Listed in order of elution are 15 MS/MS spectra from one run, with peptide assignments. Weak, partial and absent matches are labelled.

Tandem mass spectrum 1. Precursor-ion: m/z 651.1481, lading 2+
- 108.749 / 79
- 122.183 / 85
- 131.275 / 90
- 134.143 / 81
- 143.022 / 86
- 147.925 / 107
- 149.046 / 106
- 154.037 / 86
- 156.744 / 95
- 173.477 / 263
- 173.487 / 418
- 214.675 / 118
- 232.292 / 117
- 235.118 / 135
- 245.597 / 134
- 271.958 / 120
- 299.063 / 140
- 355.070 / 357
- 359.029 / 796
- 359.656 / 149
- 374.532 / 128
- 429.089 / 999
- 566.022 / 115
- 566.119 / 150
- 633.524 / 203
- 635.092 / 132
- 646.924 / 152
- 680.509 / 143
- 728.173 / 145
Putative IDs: no confident match

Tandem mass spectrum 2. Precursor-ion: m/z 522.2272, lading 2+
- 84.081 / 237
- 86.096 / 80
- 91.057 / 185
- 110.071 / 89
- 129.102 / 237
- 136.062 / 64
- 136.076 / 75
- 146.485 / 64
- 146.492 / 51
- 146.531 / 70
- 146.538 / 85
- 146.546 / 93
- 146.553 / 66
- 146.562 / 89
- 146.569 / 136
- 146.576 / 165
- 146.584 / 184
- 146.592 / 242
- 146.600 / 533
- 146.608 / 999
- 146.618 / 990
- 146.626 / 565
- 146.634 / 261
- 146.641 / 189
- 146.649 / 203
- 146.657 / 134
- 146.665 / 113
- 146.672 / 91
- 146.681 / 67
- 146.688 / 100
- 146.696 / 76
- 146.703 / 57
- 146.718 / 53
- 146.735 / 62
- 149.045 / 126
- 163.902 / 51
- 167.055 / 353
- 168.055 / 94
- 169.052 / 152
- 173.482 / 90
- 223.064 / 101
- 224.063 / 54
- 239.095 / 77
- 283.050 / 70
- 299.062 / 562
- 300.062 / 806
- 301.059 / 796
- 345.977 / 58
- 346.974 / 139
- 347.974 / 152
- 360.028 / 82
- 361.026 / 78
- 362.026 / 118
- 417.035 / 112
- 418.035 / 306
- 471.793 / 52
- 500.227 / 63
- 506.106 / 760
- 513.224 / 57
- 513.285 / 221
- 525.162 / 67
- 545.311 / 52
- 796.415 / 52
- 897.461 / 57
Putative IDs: no reliable match

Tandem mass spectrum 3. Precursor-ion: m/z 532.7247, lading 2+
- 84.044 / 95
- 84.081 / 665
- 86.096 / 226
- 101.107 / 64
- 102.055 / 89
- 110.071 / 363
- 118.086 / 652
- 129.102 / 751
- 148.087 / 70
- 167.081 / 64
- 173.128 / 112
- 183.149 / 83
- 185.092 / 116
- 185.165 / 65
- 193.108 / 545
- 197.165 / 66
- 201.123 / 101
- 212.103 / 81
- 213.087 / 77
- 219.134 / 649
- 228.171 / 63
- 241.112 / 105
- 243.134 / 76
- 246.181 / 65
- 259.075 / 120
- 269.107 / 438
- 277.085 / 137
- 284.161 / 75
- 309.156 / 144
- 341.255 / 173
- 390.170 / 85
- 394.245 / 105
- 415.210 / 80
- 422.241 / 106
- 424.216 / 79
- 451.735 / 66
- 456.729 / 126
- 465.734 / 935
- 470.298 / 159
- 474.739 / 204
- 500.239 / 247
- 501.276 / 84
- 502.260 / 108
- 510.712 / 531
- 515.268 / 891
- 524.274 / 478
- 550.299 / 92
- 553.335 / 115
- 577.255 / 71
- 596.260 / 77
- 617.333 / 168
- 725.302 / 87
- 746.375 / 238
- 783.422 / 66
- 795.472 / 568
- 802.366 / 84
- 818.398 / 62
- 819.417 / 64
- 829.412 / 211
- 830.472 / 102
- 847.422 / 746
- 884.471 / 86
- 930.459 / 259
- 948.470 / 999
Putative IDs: unknown
Part of the spectrum fits: KVLEM(+15.99)ETTV, 2+, precursor 533.28. Ions: 118.086 -> y1, 219.134 -> y2, 228.171 -> b2, 341.255 -> b3, 470.298 -> b4, 596.260 -> y5, 617.333 -> b5, 725.302 -> y6, 746.375 -> b6, 847.422 -> b7, 948.470 -> b8

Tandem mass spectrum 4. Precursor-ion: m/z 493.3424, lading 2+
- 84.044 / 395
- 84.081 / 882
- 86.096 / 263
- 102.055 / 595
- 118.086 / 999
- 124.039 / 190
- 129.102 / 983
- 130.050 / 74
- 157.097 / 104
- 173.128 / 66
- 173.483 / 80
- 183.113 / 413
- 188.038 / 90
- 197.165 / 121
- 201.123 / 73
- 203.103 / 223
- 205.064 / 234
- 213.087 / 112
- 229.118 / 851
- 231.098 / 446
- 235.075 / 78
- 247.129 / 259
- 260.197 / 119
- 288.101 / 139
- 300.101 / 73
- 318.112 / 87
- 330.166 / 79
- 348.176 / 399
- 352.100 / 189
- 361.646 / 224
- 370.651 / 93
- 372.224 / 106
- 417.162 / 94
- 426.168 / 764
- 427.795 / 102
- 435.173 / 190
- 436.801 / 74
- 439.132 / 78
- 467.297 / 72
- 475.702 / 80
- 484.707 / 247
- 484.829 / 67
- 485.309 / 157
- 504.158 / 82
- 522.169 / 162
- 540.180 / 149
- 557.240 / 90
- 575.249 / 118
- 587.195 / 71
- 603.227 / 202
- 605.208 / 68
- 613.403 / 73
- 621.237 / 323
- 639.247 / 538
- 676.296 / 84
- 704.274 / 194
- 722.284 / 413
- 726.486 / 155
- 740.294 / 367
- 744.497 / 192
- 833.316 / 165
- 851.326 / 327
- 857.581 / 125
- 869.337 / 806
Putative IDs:
  KALATKLKL (confidence 0.40)
  KIGSKVIKI (confidence 0.25)
Ions assigned for the first candidate: 84.081 -> imm K-NH3, 86.096 -> imm L/I, 183.113 -> b2-NH3, 260.197 -> y2, 427.795 -> b8²⁺, 467.297 -> b5-H2O, 484.829 -> prec-NH3²⁺, 485.309 -> b5, 613.403 -> b6, 726.486 -> b7, 857.581 -> y8

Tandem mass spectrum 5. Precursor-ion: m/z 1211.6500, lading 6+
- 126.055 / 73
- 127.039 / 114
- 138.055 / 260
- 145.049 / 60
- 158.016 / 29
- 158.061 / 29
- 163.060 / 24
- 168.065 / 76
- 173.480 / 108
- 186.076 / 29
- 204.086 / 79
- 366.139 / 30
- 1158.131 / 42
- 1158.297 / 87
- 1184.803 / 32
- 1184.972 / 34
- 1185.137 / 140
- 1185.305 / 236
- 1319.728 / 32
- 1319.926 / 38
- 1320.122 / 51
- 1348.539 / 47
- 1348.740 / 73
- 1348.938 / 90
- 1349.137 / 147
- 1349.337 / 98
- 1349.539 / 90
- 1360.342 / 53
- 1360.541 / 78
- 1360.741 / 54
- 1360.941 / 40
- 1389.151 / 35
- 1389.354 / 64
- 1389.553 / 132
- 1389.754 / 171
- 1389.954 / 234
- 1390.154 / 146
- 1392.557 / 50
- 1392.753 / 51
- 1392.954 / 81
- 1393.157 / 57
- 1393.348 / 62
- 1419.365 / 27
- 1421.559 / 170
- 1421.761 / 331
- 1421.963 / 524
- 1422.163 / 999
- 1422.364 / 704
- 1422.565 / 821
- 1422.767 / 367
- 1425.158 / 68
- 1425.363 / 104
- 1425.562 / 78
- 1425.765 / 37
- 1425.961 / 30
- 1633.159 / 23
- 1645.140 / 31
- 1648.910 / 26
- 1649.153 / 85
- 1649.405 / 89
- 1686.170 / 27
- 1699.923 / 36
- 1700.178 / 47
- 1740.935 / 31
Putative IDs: none found

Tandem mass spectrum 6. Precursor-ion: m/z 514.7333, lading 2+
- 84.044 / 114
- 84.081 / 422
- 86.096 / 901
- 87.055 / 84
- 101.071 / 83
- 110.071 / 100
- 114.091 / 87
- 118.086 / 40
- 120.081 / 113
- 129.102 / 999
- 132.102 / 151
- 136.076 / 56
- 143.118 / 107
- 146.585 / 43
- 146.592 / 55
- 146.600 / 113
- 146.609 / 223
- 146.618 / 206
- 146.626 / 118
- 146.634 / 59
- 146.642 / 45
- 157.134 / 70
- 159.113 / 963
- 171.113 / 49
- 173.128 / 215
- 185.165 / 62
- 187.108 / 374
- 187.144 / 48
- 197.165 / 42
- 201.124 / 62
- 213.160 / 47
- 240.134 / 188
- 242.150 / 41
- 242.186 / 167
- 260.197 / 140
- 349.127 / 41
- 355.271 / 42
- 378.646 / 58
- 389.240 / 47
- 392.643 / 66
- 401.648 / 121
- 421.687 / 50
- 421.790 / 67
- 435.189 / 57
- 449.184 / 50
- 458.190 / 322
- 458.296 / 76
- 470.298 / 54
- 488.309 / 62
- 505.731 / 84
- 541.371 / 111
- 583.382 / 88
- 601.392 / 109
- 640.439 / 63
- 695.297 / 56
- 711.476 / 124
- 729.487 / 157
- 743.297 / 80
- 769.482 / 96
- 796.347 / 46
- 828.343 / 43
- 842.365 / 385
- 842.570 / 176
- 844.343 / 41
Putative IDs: no reliable match
Part of the spectrum fits: SVLKIVEKL, 2+, precursor 514.84. Ions: 132.102 -> y1, 187.108 -> b2, 260.197 -> y2, 389.240 -> y3, 488.309 -> y4, 541.371 -> b5, 601.392 -> y5, 640.439 -> b6, 729.487 -> y6, 769.482 -> b7, 842.570 -> y7

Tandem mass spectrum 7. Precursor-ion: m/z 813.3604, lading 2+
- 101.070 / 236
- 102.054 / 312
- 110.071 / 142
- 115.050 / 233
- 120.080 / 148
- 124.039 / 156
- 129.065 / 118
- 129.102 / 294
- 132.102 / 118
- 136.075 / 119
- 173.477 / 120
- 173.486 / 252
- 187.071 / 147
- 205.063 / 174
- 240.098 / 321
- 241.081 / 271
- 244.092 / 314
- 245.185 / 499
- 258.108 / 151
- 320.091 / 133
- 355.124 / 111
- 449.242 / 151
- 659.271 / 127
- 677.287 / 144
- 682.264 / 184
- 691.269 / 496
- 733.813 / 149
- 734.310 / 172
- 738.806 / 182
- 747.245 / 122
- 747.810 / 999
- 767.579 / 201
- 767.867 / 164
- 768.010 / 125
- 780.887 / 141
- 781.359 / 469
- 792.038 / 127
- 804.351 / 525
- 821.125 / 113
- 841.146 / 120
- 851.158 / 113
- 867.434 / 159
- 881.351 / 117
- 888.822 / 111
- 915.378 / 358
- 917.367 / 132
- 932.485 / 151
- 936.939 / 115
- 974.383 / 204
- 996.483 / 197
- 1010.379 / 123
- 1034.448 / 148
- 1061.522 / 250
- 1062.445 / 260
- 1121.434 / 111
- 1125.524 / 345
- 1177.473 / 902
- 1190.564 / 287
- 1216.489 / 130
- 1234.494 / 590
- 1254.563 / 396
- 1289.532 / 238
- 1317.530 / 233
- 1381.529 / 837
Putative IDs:
  GGEQEEERFDGM(+15.99)LL (confidence 0.99)
Precursor mass error: +1.4 ppm
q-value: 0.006
From protein: Nuclear migration protein nudC (NUDC, Q9Y266)
Location: 2-15
Taxon: Homo sapiens
Residues whose order the peaks leave open: none
Ions assigned: 101.070 -> imm Q, 102.054 -> imm E, 115.050 -> b2, 120.080 -> imm F, 132.102 -> y1, 187.071 -> internal-GE, 205.063 -> internal-GM(+15.99), 240.098 -> internal-EQ-H2O, 244.092 -> b3, 245.185 -> y2, 258.108 -> internal-EQ, 320.091 -> internal-DGM(+15.99), 355.124 -> b4-NH3, 449.242 -> y4, 682.264 -> b12-H2O²⁺, 691.269 -> b12²⁺, 738.806 -> b13-H2O²⁺, 747.810 -> b13²⁺, 781.359 -> prec-CH4SO²⁺, 804.351 -> prec-H2O²⁺, 867.434 -> y7, 915.378 -> b8, 932.485 -> y8-CH4SO, 996.483 -> y8, 1034.448 -> a9, 1061.522 -> y9-CH4SO, 1062.445 -> b9, 1125.524 -> y9, 1177.473 -> b10, 1190.564 -> y10-CH4SO, 1216.489 -> b11-H2O, 1234.494 -> b11, 1254.563 -> y10, 1317.530 -> b12-CH4SO, 1381.529 -> b12

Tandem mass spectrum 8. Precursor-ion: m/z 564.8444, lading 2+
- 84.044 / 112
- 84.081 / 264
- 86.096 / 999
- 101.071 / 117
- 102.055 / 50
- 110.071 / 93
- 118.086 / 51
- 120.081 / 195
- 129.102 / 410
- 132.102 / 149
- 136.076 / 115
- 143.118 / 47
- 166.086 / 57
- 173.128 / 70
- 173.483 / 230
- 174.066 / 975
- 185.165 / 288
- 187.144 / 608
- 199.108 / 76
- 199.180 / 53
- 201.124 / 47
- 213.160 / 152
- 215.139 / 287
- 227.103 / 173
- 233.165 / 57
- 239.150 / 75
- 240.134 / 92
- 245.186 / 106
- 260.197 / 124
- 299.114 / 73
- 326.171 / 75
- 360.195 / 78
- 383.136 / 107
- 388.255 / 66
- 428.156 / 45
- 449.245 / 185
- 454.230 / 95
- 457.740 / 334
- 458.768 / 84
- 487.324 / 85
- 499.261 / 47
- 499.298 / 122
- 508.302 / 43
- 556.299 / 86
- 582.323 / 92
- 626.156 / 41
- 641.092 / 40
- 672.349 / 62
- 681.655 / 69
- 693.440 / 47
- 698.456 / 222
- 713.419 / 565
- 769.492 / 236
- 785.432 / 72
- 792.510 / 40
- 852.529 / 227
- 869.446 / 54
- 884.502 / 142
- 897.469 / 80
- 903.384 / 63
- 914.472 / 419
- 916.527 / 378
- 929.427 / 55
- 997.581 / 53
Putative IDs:
  LVM(+15.99)APRTVLL (confidence 0.98)
Precursor mass error: +0.5 ppm
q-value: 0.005
From protein: HLA class I histocompatibility antigen, B alpha chain (HLA-B, P01889)
Location: 2-11
Taxon: Homo sapiens
Residues whose order the peaks leave open: P5-T7
Ions assigned: 86.096 -> imm L/I, 132.102 -> y1, 185.165 -> a2, 213.160 -> b2, 245.186 -> y2, 360.195 -> b3, 458.768 -> y8²⁺, 499.298 -> b9²⁺, 508.302 -> y9²⁺, 698.456 -> y6, 769.492 -> y7, 785.432 -> b7, 852.529 -> y8-CH4SO, 884.502 -> b8, 916.527 -> y8, 997.581 -> b9

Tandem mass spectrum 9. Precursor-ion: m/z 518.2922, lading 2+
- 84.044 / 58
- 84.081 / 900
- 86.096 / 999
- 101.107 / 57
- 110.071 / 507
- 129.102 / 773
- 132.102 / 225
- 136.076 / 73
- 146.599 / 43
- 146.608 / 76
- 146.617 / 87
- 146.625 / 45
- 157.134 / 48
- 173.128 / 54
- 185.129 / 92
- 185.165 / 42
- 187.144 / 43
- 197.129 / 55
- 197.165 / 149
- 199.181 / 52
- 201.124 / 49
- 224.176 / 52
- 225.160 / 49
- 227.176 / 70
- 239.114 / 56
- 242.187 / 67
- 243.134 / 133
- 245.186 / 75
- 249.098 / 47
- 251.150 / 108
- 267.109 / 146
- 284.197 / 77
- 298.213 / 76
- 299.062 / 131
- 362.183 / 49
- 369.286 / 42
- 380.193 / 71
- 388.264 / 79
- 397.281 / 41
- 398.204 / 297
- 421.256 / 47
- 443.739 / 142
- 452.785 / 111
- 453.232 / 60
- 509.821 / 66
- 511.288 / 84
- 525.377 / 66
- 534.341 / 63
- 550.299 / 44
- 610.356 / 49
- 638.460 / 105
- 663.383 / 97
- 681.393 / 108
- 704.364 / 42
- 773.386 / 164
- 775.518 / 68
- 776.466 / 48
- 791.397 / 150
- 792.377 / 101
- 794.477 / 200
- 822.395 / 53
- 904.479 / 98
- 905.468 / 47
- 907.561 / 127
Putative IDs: not identified
Part of the spectrum fits: KLLAVIHEL, 2+, precursor 518.33. Ions: 132.102 -> y1, 242.187 -> b2, 398.204 -> y3, 511.288 -> y4, 525.377 -> b5, 610.356 -> y5, 638.460 -> b6, 681.393 -> y6, 775.518 -> b7, 794.477 -> y7, 907.561 -> y8

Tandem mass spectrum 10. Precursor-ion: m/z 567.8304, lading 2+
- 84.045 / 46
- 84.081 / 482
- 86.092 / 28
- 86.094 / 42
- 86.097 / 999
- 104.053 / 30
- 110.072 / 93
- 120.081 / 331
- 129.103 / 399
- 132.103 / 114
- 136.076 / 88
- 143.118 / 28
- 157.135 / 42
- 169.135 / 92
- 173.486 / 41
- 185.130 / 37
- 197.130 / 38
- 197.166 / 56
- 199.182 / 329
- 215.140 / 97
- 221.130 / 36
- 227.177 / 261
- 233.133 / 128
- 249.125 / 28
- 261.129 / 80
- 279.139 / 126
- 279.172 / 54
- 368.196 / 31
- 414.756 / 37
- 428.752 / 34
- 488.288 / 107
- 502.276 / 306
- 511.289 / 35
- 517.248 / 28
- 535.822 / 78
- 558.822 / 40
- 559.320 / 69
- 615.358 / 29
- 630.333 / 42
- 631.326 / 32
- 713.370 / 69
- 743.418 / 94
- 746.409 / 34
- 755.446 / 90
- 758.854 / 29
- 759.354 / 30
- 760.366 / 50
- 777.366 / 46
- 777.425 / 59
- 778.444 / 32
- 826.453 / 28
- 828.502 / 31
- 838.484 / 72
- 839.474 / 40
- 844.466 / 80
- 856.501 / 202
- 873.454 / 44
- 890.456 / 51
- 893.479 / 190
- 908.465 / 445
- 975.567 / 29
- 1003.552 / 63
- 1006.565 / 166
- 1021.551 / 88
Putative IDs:
  KLDRLETFL (confidence 0.95)
Precursor mass error: +1.6 ppm
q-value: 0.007
From protein: Supervillin (SVIL, O95425)
Location: 1266-1274
Taxon: Homo sapiens
Residues whose order the peaks leave open: R4-E6
Ions assigned: 84.045 -> imm E-H2O, 84.081 -> imm K-NH3, 86.097 -> imm L/I, 120.081 -> imm F, 132.103 -> y1, 279.172 -> y2, 428.752 -> b7²⁺, 558.822 -> prec-H2O²⁺, 559.320 -> prec-NH3²⁺, 755.446 -> b6, 778.444 -> y6, 828.502 -> a7, 838.484 -> b7-H2O, 839.474 -> b7-NH3, 856.501 -> b7, 893.479 -> y7, 975.567 -> a8, 1003.552 -> b8, 1006.565 -> y8

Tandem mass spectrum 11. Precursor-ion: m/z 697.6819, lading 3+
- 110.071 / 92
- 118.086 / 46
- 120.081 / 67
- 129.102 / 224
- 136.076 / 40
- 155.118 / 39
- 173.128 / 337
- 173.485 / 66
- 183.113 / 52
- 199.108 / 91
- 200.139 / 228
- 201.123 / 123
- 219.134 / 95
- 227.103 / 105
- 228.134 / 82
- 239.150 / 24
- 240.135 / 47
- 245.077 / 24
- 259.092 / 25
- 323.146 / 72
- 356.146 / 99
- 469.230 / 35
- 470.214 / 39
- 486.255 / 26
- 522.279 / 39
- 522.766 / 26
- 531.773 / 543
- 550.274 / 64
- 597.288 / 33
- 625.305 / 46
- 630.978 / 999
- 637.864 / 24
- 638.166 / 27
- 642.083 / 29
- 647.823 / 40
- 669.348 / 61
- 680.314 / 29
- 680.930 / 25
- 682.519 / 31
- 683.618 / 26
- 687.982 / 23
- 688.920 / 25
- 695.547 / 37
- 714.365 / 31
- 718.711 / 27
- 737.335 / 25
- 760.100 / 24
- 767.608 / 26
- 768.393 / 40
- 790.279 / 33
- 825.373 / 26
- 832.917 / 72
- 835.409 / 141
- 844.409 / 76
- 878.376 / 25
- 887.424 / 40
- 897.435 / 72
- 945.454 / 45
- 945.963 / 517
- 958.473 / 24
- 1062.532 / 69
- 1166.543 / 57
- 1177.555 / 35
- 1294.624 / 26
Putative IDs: not identified

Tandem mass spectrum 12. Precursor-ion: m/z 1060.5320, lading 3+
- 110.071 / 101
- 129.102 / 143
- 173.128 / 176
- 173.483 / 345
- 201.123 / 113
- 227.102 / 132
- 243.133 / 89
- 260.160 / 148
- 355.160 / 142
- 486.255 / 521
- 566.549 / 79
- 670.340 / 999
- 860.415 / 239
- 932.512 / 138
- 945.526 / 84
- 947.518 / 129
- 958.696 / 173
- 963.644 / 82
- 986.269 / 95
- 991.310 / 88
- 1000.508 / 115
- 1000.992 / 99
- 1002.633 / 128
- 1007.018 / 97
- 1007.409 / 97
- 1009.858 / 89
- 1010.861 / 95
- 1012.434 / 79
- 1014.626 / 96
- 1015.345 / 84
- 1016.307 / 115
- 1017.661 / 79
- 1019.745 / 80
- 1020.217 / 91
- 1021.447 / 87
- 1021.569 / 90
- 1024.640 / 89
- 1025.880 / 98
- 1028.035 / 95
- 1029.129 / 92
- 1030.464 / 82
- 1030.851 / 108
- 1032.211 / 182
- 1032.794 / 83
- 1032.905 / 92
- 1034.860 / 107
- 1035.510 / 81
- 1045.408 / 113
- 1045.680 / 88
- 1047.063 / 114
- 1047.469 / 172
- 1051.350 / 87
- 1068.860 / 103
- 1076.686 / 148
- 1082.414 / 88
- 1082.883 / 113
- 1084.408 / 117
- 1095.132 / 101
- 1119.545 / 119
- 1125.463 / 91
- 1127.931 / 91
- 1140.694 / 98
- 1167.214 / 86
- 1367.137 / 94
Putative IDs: no peptide assigned

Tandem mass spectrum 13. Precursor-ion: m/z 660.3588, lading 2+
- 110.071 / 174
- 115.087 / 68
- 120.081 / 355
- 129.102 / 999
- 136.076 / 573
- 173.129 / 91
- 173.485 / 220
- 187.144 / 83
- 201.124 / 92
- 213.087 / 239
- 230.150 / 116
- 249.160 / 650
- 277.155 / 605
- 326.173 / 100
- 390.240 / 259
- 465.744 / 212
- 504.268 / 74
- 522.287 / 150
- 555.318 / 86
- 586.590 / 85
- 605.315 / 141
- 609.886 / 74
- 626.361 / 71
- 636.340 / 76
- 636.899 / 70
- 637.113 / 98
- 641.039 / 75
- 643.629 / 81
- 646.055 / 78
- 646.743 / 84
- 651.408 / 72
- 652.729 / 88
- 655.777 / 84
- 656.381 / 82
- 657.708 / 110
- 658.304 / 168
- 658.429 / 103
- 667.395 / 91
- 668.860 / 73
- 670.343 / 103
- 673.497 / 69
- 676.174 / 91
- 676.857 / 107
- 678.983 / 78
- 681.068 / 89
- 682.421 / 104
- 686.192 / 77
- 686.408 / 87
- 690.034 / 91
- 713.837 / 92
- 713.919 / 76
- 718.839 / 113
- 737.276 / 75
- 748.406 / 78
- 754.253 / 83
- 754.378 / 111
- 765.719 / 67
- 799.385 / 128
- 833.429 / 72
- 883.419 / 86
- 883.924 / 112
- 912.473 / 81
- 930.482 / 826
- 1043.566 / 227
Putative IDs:
  YILPDITKDEL (confidence 0.95)
Precursor mass error: +0.8 ppm
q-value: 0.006
From protein: Large ribosomal subunit protein uL15m (MRPL15, Q9P015)
Location: 242-252
Taxon: Homo sapiens
Residues whose order the peaks leave open: Y1-I2, D5-I6, K8-L11
Ions assigned: 136.076 -> imm Y, 249.160 -> a2, 277.155 -> b2, 326.173 -> internal-LPD, 390.240 -> b3, 465.744 -> y8²⁺, 504.268 -> y4, 522.287 -> y9²⁺, 555.318 -> internal-PDITK, 605.315 -> y5, 670.343 -> internal-PDITKD, 833.429 -> y7, 912.473 -> y8-H2O, 930.482 -> y8, 1043.566 -> y9

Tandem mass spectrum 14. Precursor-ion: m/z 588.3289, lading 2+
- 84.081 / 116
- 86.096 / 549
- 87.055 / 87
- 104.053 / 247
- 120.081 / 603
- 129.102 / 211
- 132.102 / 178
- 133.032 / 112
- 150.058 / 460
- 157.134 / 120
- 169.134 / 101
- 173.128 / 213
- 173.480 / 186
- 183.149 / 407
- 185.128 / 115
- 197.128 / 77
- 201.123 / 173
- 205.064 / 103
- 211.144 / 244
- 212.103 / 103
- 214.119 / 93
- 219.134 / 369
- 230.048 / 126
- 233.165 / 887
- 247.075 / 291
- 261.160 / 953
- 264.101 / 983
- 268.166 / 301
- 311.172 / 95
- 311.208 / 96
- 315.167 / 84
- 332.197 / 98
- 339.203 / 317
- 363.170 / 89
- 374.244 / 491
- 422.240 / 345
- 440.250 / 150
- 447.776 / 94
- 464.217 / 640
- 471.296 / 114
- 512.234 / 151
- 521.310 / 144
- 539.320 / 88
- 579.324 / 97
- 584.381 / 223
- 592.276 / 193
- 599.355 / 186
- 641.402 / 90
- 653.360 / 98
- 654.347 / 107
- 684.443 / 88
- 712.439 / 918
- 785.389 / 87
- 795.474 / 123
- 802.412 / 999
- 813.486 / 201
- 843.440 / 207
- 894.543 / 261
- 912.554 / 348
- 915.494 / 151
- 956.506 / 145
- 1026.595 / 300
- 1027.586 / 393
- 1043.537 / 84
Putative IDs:
  FILPIGATVNM (confidence 0.99)
Precursor mass error: +1.0 ppm
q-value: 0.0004
Residues whose order the peaks leave open: F1-I2
Ions assigned: 86.096 -> imm L/I, 87.055 -> imm N, 104.053 -> imm M, 120.081 -> imm F, 150.058 -> y1, 173.128 -> internal-TV-CO, 183.149 -> internal-LP-CO, 201.123 -> internal-TV, 211.144 -> internal-LP, 214.119 -> internal-VN, 233.165 -> a2, 247.075 -> y2-NH3, 261.160 -> b2, 264.101 -> y2, 268.166 -> internal-PIG, 315.167 -> internal-TVN, 339.203 -> internal-PIGA, 363.170 -> y3, 374.244 -> b3, 440.250 -> internal-PIGAT, 464.217 -> y4, 471.296 -> b4, 539.320 -> internal-PIGATV, 579.324 -> prec-H2O²⁺, 584.381 -> b5, 592.276 -> y6, 641.402 -> b6, 684.443 -> a7, 712.439 -> b7, 785.389 -> y8-NH3, 795.474 -> b8-H2O, 802.412 -> y8, 813.486 -> b8, 894.543 -> b9-H2O, 912.554 -> b9, 915.494 -> y9, 1026.595 -> b10

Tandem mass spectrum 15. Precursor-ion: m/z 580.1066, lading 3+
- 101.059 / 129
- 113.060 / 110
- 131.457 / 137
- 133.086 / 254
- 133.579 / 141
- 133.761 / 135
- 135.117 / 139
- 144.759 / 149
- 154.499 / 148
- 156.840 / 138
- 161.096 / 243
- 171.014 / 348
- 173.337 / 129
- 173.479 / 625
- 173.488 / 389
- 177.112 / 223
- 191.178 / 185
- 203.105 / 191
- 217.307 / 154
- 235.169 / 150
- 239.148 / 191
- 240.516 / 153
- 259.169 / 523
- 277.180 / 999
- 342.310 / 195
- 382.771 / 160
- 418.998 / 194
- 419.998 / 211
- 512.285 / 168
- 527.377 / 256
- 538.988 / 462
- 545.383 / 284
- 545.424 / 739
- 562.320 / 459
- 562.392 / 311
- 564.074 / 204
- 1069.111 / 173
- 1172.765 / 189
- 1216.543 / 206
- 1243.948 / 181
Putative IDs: unknown

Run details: The sample originates from Homo sapiens. Sample conditions: run type: fraction series; strain: SK-N-MC expressing HLA-A*02:01; material: cells; health: Ewing sarcoma; treatment: interferon gamma; dose: 100 IU/mL; time: 24 h; extract: HLA class I peptides (bb7.2 immunoprecipitation); fraction: 7. Was there a digestion step? No, the peptides were measured without protease treatment. Acquired on Orbitrap Fusion with HCD.